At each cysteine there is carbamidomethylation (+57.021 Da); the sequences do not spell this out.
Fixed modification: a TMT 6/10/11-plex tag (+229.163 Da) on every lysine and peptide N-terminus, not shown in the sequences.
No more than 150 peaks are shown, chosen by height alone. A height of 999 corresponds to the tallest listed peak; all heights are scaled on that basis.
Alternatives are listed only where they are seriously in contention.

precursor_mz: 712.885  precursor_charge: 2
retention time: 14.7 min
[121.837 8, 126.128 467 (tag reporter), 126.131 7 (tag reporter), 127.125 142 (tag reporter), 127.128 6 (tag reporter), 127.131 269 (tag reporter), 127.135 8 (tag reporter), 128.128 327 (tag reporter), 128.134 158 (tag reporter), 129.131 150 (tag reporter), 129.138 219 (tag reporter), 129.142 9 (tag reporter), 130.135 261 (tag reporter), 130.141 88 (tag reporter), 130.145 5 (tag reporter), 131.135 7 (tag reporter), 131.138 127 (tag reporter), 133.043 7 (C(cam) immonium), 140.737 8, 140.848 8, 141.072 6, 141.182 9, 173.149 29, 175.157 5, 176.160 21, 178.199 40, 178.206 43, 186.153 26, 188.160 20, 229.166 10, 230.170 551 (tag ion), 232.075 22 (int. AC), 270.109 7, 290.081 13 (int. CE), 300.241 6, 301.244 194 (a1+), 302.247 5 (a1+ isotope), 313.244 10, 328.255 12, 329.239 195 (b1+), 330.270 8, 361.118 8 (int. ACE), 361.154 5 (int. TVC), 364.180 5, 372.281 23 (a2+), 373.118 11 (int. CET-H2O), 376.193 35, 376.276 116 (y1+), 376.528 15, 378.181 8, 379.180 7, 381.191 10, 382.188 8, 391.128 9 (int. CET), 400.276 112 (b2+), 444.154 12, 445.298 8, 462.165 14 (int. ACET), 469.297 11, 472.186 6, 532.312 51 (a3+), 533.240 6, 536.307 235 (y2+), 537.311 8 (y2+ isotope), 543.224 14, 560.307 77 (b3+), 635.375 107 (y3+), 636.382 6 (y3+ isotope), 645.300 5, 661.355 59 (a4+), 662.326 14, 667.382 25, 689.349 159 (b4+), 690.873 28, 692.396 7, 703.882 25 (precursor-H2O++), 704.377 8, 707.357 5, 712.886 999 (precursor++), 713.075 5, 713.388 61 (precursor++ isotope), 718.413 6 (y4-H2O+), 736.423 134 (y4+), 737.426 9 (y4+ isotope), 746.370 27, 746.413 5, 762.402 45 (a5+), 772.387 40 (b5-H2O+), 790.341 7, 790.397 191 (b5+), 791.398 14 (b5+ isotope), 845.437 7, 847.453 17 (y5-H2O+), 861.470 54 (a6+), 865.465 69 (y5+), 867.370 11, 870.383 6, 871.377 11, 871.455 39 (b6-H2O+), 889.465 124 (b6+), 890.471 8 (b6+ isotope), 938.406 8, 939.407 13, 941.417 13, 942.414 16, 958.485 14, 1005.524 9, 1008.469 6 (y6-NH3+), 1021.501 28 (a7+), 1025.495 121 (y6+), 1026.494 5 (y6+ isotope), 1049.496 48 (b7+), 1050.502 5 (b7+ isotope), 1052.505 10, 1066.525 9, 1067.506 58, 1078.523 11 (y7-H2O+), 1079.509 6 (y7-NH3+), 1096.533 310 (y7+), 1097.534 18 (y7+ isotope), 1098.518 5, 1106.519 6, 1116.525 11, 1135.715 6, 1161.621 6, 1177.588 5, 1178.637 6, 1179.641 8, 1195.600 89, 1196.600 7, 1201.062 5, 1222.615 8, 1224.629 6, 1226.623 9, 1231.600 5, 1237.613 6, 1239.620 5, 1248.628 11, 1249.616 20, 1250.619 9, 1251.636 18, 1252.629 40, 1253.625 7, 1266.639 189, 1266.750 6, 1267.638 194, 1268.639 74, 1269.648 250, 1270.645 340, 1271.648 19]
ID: VACETVCK
Confidence: almost certain
Could also be: none found
Theoretical neutral mass: 1423.7569 Da; Explained intensity: 76%; Cleavages seen: 7 of 7; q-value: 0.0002; Protein's organism: Mus musculus; Neutral mass: 1423.755 Da

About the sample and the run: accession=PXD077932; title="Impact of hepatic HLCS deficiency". Source organism: Mus musculus. Recorded for this sample: run type: fraction series; material: liver; genotype: Hlcs floxed; time: 24 h fasted; tmt mix: eGFP-injected control and iCre-injected Hlcs liver knockout; fraction: 1. Protein cleavage by trypsin. MS instrument: Orbitrap Fusion Lumos | fragmentation: HCD.